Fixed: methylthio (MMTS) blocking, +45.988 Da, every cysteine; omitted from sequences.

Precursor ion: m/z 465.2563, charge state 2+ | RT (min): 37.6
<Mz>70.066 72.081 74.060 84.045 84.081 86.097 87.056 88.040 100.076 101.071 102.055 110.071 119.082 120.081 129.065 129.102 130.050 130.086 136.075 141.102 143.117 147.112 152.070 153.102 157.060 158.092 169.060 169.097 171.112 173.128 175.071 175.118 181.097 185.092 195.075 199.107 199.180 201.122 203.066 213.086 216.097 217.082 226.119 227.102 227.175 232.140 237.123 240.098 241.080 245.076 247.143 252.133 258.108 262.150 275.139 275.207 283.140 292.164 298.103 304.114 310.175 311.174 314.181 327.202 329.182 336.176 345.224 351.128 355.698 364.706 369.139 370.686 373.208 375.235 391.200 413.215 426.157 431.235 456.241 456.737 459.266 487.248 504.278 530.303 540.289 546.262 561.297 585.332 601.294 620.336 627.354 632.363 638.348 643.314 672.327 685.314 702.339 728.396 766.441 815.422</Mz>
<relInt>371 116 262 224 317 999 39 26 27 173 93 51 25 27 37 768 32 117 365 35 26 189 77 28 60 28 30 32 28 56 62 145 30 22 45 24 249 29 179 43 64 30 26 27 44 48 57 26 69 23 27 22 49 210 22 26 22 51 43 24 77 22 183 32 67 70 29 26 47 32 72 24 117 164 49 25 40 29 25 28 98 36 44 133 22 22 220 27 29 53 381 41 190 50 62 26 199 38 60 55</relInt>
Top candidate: YKTNLYK
Estimated probability: 0.95
Not ruled out: none
Calculated mass: 928.5018 Da
Precursor error: -4.1 ppm
Intensity explained: 38%
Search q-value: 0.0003
Protein match: Proteasome subunit beta type-3 (PUP3, P25451)
Species: Saccharomyces cerevisiae
Residues the ladder does not order: T3-L5
Assigned peaks:
86.097 immonium L/I
129.102 y1-18
136.075 immonium Y
84.081 immonium K-17
74.060 immonium T
638.348 y5
147.112 y1
130.086 y1-17
310.175 y2
329.182 TNL internal
766.441 y6
620.336 b5
292.164 b2
87.056 immonium N
275.139 b2-17
Likely co-fragmented peptide: SDTPANIGR [z=2] - y1 175.118, b2 203.066, y2 232.140, b3 304.114, y3 345.224, y4 459.266, y5 530.303, y6 627.354, y7 728.396

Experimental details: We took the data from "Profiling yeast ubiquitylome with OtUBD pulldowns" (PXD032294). The material is from Saccharomyces cerevisiae. The study tests an affinity resin built from a high-affinity ubiquitin-binding domain (OtUBD) for enriching ubiquitylated proteins from budding yeast lysates. One experiment compares OtUBD resin with a control resin under native and denaturing lysis. A second compares OtUBD-enriched ubiquitylomes of wild-type yeast with E3 ligase deletion strains (bre1Δ, pib1Δ) by label-free quantitation. Experimental condition: material: whole cell lysate, affinity pulldown eluate; medium: YPD; time: mid-exponential phase. Digestion protease: trypsin. Measured on Q Exactive.